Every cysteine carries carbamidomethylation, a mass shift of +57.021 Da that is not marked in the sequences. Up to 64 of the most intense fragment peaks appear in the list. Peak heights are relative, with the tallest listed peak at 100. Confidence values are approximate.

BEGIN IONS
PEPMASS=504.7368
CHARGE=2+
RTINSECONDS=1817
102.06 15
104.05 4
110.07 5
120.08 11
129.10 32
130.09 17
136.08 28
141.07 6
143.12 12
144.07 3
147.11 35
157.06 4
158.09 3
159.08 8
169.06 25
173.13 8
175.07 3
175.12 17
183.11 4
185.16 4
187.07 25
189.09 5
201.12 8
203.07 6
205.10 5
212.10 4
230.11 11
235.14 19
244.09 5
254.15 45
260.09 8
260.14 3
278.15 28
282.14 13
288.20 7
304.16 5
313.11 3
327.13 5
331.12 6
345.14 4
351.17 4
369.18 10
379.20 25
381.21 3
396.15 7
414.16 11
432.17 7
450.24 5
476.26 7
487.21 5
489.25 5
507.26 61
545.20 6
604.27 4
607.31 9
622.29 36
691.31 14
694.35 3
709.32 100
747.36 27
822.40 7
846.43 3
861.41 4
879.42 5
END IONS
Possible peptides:
1) EGISDGATMK | confident
Precursor error: -0.3 ppm; Protein: RAC-beta serine/threonine-protein kinase (AKT2, P31751); Species: Homo sapiens; Neutral mass: 1007.459 Da; Residues the ladder does not order: none
Explained peaks:
a_1 102.06
M immonium 104.05
y_1-H2O 129.10
y_1-NH3 130.09
y_1 147.11
a_2 159.08
b_2-H2O 169.06
internal IS-CO 173.13
internal SD-CO 175.07
internal IS-H2O 183.11
b_2 187.07
internal IS 201.12
internal SD 203.07
internal GAT-H2O 212.10
internal GAT 230.11
internal DGA 244.09
internal SDG 260.09
y_2-H2O 260.14
y_2 278.15
b_3-H2O 282.14
internal SDGA 331.12
internal DGAT 345.14
b_4-H2O 369.18
y_3 379.20
y_4 450.24
y_5-H2O 489.25
y_5 507.26
y_6-H2O 604.27
y_6 622.29
y_7-H2O 691.31
y_7 709.32
y_8 822.40
y_9-H2O 861.41
y_9 879.42

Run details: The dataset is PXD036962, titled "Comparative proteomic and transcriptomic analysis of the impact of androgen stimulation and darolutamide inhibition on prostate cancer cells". Species sampled: Homo sapiens. Cleavage enzyme: trypsin. Mass spectrometer Q Exactive Plus, fragmentation HCD.